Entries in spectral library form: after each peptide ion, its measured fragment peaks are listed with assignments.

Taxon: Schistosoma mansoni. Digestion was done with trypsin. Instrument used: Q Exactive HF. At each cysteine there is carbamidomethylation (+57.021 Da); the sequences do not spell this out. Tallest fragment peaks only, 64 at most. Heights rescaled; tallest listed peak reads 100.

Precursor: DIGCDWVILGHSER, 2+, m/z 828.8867
120.080 4
127.797 2
128.324 2
129.102 2
133.043 4 immonium C(cam)
136.075 2
147.112 2
158.092 2 y1-NH3+
170.572 2
173.128 3
175.118 9 y1+
190.064 3 int. GC-CO
200.189 3
201.123 32 a2+
218.059 3 int. GC
229.117 12 b2+
242.076 3
272.171 2
276.065 3 int. CD
300.010 2
317.174 4
331.228 2
333.086 14 int. GCD
355.891 3
391.193 5 y3+
392.367 3
395.331 5
395.386 6
395.425 6
395.458 7
395.483 6
462.143 3 int. CDW
528.250 7 y4+
585.273 34 y5+
615.320 3
618.236 4
696.186 3
698.356 43 y6+
811.440 100 y7+
859.521 4
910.509 69 y8+
1096.585 47 y9+
1211.611 24 y10+
1418.347 5
1428.670 30 y12+
1581.395 16
1581.716 36
1581.945 17
ID confidence: 90%

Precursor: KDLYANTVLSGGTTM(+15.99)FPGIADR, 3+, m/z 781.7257
164.950 2
167.082 2
170.573 2
174.880 4
175.118 22 y1+
185.092 5
193.623 2
198.086 3 int. NT-H2O
199.072 2
201.123 14 int. TV
213.087 4
216.097 3 int. NT
226.118 2 b2-H2O+
244.129 6 b2+
244.165 4
249.089 3 int. TM(+15.99)
261.869 2
267.116 3
268.165 3 int. PGI
288.262 3
315.167 2 int. NTV
342.129 16
357.214 3 b3+
361.183 13 y3+
393.483 22
428.286 4
451.607 2
461.273 2
480.246 3
529.350 3
529.716 3
531.289 13 y5+
564.889 4
591.310 5 b5+
628.339 100 y6+
653.980 4
775.409 39 y7+
788.397 6 b7-H2O+
789.384 8 b7-NH3+
806.403 12 b7+
822.173 3
858.444 13 y8-CH4SO+
888.442 4 b8-NH3+
905.472 26 b8+
922.443 22 y8+
959.492 7 y9-CH4SO+
1018.558 6 b9+
1023.492 6 y9+
1104.406 5
1123.597 17
1169.518 5
1175.584 6
1222.670 5
1243.584 6
1261.614 4 y13-CH4SO+
1302.636 5
1573.934 67
1574.143 6
1916.795 6
ID confidence: 99%

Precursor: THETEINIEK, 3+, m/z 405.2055
84.044 19 immonium E-H2O
84.081 38 immonium K-NH3
86.097 100 immonium L/I
87.055 8 immonium N
88.039 3
88.966 2
99.739 3
101.071 3
102.055 14 immonium E
110.071 18 immonium H
120.081 16
129.065 4
129.102 35 y1-H2O+
130.049 5
130.086 19 y1-NH3+
136.075 23
147.112 19 y1+
148.075 4
159.112 3
175.119 20
193.097 4
195.087 3
196.126 3
198.086 11
198.098 3
200.139 10 int. IN-CO
201.123 3
215.138 2
225.098 4
226.154 3
228.134 9 int. IN
239.113 27 b2+
240.134 7
251.102 12
258.144 17 y2-H2O+
272.172 3
276.155 14 y2+
287.088 3
368.156 11 b3+
389.239 6 y3+
393.249 11
396.151 2
403.545 3
451.193 10 b4-H2O+
469.204 9 b4+
486.256 4 y4-NH3+
502.298 17
503.281 19 y4+
525.196 3
549.316 3
557.505 2
564.325 3
570.252 4 a5+
580.237 7 b5-H2O+
598.250 10 b5+
600.343 5
613.254 6
613.308 3
616.366 5 y5+
623.065 3
660.582 3
750.960 3
759.438 4
1207.673 26
ID confidence: 99%